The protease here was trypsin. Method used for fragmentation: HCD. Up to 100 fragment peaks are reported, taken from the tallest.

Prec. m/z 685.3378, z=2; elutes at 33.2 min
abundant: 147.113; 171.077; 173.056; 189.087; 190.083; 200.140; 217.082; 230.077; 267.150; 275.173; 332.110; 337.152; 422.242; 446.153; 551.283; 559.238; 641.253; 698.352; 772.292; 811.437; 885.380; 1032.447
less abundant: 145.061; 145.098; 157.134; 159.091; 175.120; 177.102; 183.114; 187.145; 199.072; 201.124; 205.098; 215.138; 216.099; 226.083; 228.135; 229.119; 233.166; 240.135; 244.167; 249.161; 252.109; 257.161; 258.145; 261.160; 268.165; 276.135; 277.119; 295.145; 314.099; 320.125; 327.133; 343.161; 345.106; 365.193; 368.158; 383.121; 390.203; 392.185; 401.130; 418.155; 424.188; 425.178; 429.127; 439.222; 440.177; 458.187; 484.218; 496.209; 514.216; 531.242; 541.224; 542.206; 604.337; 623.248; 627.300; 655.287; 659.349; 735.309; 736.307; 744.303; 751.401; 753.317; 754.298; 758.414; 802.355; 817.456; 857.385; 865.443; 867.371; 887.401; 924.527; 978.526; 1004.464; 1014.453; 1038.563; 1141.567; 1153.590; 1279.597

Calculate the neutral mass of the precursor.
1368.661 Da, calculated as (m/z − 1.00728) × 2.

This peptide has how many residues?
Residues: 11.

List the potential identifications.
1. TDDNIIFEFQK (prob. 99%)

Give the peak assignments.
- y6, 811.437
- y5, 698.352
- b2, 217.082
- y3, 422.242
- a2, 189.087
- b4, 446.153
- y1, 147.113
- b3, 332.110
- y4, 551.283
- b5, 559.238
- y2, 275.173
- y2-NH3, 258.145
- b4-NH3, 429.127
- y7, 924.527
- y9, 1153.590
- a5, 531.242
- int IFE, 390.203
- b5-NH3, 542.206
- int DNI, 343.161
- int DDN, 345.106
- y8, 1038.563
- b3-H2O, 314.099
- y2-H2O, 257.161
- b2-H2O, 199.072
- b5-H2O, 541.224
- int DDNI, 458.187
- int FEF, 424.188
- a4, 418.155

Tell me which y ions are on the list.
y1, y2, y3, y4, y5, y6, y7, y8 and y9.